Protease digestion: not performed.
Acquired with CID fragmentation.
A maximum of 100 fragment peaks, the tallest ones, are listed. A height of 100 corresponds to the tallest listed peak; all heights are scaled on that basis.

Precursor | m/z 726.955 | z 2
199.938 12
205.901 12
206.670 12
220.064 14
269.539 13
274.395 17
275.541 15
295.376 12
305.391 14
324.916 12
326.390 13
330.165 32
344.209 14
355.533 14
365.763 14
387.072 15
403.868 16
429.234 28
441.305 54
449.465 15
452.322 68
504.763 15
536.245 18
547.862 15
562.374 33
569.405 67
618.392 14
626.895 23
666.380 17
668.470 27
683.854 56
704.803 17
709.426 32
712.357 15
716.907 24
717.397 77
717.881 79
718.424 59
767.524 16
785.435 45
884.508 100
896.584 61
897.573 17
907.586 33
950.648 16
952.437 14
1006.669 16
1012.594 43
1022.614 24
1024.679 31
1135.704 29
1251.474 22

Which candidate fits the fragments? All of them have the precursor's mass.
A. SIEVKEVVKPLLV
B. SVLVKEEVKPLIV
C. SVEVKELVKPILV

A
Matches (b and y ions) = 13 for A, 6 for B and 6 for C.

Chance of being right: 0.99
Peak labels:
884.508,b8
452.322,internal KPLL
569.405,y5
896.584,y8
441.305,y4
785.435,b7
1012.594,b9
562.374,y10²⁺
330.165,b3
1024.679,y9
429.234,b4
668.470,y6
626.895,y11²⁺
1006.669,y9-H2O
767.524,y7
618.392,y11-NH3²⁺